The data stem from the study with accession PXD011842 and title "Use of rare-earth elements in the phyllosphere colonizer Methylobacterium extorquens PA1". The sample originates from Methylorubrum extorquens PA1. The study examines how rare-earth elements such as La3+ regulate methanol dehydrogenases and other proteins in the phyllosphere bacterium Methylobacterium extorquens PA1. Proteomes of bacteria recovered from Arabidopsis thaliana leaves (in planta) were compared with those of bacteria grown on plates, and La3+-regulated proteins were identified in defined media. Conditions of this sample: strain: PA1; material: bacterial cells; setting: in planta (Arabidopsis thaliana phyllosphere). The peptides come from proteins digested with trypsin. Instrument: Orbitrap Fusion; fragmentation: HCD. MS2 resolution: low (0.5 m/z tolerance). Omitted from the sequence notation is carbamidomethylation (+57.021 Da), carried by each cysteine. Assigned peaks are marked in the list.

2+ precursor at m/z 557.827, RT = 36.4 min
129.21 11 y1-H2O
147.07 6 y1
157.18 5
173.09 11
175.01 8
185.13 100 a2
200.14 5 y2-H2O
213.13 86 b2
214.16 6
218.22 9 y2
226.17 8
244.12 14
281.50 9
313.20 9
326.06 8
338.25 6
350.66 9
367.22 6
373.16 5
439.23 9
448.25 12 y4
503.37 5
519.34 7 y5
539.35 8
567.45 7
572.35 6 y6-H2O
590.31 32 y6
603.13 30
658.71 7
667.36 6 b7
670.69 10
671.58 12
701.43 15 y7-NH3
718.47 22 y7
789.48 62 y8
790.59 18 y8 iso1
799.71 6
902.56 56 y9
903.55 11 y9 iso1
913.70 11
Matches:
#1 LVIAQAATEAK (0.99)
Formula: C49H87N13O16; Calculated mass: 1113.6394 Da; Bonds covered: 8 of 10; Stretches of unproven order: L1-V2, T8-E9